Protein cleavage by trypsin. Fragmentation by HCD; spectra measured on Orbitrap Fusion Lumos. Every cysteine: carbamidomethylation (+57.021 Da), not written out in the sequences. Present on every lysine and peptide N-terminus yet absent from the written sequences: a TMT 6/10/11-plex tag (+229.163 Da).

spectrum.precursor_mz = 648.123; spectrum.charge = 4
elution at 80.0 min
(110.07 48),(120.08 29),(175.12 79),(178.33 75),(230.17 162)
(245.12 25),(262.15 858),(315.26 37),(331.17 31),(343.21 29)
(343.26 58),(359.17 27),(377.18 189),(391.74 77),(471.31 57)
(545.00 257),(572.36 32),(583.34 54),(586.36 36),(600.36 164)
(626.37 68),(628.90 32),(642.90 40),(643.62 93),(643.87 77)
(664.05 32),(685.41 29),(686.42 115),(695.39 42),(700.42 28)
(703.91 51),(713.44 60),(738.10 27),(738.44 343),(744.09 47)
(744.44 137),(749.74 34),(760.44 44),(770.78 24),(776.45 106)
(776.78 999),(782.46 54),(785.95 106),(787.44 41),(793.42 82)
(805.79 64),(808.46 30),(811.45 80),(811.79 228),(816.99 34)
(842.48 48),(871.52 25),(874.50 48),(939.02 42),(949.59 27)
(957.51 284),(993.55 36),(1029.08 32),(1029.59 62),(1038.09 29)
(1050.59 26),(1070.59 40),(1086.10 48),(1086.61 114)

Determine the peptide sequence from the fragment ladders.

For the precursor at m/z 648.123 in charge state 4+, the neutral mass is 2588.463 Da.

Beginning at water plus a proton (19.018), read the y ions from the C-terminus:
y1 175.12: +156.10 = R
y2 262.15: +87.03 = S
y3 377.18: +115.03 = a mass that would fit D
From the end of the y ladder to the whole peptide (MH+): 2212.29 = a gap, left open

b ions read from the N-terminal end; the starting point is a proton (1.007):
b1 343.26: +342.25 = L/I with the terminal +229.16
b2 471.31: +128.05 = Q
b3 600.36: +129.05 = E
b4 713.44: +113.08 = L/I
b5 842.48: +129.04 = E
b6 957.51: +115.03 = D
b7 1070.59: +113.08 = L/I

Joining the ladders at b 1070.59 and y 377.18: 1142.71 = a gap, left open

What the steps support is LQELEDL<1142.71><115.03>SR; they leave the rest open. L is written for L/I.

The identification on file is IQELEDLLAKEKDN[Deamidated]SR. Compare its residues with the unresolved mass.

1142.71 = LAK[TMT6plex]EK[TMT6plex]D (calculated 1142.707)
115.03 = N[Deamidated] (calculated 115.027)
Total: 2588.463 Da calculated, 2588.463 Da from the precursor.

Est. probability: 99%
What each peak is:
y(1) +R	175.12
y(2) +S	262.15
y(3) +N[Deamidated]	377.18
y(8)²⁺	703.91
y(9)²⁺ +L	760.44
y(10)²⁺ +L	816.99
y(10)³⁺	545.00
y(11)²⁺ +D	874.50
y(11)³⁺	583.34
y(12)²⁺ +E	939.02
y(13)³⁺ +L	664.05
y(15)³⁺ +QE	749.74
b(1) +I	343.26
b(2) +Q	471.31
b(3) +E	600.36
b(4) +L	713.44
b(5) +E	842.48
b(6) +D	957.51
b(7) +L	1070.59
b(13)³⁺	738.44
b(14)³⁺ +N[Deamidated]	776.78
b(15)³⁺ +S	805.79
y(2)-NH3	245.12
y(3)-H2O	359.17
y(8)-NH3²⁺	695.39
a(1)	315.26
a(3)	572.36
precursor-H2O⁴⁺	643.62
precursor-NH3⁴⁺	643.87
cleaved tag	230.17